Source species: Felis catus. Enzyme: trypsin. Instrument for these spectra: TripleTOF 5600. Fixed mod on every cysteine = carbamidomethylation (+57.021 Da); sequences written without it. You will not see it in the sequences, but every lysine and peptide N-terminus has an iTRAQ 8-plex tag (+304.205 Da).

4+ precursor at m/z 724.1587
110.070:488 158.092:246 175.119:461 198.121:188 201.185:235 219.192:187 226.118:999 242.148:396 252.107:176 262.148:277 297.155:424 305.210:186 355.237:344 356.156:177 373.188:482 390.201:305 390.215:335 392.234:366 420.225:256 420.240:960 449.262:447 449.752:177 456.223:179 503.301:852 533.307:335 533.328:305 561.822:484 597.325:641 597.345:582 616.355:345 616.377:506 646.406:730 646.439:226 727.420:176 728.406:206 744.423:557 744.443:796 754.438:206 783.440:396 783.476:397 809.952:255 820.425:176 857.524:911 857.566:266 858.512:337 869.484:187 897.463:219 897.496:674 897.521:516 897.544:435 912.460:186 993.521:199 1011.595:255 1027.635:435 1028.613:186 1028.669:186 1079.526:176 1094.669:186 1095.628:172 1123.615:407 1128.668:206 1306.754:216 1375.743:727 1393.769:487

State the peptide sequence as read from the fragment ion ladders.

Given a precursor m/z of 724.1587 and a charge of 4+, the neutral mass equals 2892.606 Da.

y series, C-terminal residue first, counted from water plus a proton (19.018):
y1 175.119: +156.101 = R
y2 262.148: +87.029 = S
y3 390.215: +128.067 = Q
y4 503.301: +113.086 = L/I
y5 616.377: +113.076 = L/I
y6 744.443: +128.066 = Q
y7 857.524: +113.081 = L/I
y9 1027.635: +170.111 = a gap that could be A + V, or G + L/I
y10 1128.668: +101.033 = T
Whole peptide (MH+) minus the last y ion: 1764.94 = an unresolved gap

Reading from the N-terminal end, the b series starts at a proton (1.007):
b1 420.240: +419.233 = D with the terminal +304.21
b2 533.328: +113.088 = L/I
b3 646.406: +113.078 = L/I
b4 783.476: +137.070 = H
b5 897.521: +114.045 = N
b ion 1306.754: +409.233 = an unresolved gap
b ion 1393.769: +87.015 = S

From b 1393.769, y 1128.668 and the neutral mass: 372.18 = an unresolved gap

Putting the steps together: DLLHN{409.233}S{372.18}T{170.111}LQLLQSR. This is not a full sequence. L = Leu or Ile.

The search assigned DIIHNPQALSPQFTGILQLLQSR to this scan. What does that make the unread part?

409.233: PQAL, 409.233 by calculation
372.18: PQF, 372.180 by calculation
170.111: GI, 170.106 by calculation
Calculated mass 2892.613 Da; observed 2892.606 Da.

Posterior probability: 0.99
Peak assignments:
175.119,y1
262.148,y2
390.215,y3
503.301,y4
616.377,y5
744.443,y6
857.524,y7
1027.635,y9
1128.668,y10
420.240,b1
533.328,b2
646.406,b3
783.476,b4
392.234,b4^2
897.521,b5
449.262,b5^2
561.822,b7^2
597.325,b8^2
1306.754,b9
1393.769,b10
809.952,b12^2
158.092,y1-NH3
373.188,y3-NH3
727.420,y6-NH3
1375.743,b10-H2O
297.155,int. PQA
355.237,int. ILQ
110.070,imm(H)